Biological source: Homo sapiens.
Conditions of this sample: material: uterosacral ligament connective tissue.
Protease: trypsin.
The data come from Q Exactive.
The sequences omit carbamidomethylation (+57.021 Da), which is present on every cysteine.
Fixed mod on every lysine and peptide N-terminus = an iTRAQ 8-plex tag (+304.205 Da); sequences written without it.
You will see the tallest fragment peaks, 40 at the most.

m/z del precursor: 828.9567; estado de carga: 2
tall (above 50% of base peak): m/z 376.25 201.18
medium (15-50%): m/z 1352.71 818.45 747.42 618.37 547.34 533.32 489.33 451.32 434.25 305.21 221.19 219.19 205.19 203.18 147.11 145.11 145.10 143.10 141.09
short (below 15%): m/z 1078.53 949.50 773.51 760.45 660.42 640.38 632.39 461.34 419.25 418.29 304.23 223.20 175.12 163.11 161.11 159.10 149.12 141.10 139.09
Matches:
1. ALEEAMEQK [99%]
Molecular formula: C57[13C]14H121N17[15N]2O23S
Calculated monoisotopic mass: 1655.9014 Da
Mass error: -1.5 ppm
Explained intensity: 26%
Cleavages seen: 8 of 8
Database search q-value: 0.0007
From protein: Myosin-9 (MYH9, P35579)
Neutral mass: 1655.899 Da
Residues the ladder does not order: none
Fragment ions: 451.32 (y1), 376.25 (b1), 489.33 (b2), 618.37 (b3), 747.42 (b4), 818.45 (b5), 949.50 (b6), 1078.53 (b7), 461.34 (a2), 305.21 (whole tag)